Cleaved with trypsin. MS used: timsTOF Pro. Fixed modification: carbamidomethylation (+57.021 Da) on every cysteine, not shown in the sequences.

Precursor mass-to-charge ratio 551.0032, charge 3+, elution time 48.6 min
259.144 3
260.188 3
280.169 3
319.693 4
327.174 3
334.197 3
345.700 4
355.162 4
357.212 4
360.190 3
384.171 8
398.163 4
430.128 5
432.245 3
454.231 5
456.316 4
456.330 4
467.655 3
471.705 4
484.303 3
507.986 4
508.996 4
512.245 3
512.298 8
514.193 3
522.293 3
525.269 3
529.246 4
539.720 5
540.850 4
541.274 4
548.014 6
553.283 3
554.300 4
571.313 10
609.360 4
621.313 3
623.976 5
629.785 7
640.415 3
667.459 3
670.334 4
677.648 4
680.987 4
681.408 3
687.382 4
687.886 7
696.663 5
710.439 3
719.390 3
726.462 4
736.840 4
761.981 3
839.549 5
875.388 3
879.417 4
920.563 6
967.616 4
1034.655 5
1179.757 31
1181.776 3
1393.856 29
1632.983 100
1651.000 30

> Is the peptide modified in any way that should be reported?
No, there is none to report.

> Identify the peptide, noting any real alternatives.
{"EKDVVLQLNRPVIK": 0.99}

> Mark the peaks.
b3-H2O+ at 355.162, b4-H2O+ at 454.231, y4+ at 456.316, y8++ at 484.303, y13+++ at 507.986, internal QLNR at 512.298, y9++ at 540.850, b5+ at 571.313, b12-NH3++ at 687.886, y6+ at 726.462, y7+ at 839.549, y8+ at 967.616, y10+ at 1179.757, y12+ at 1393.856, prec+ at 1651.000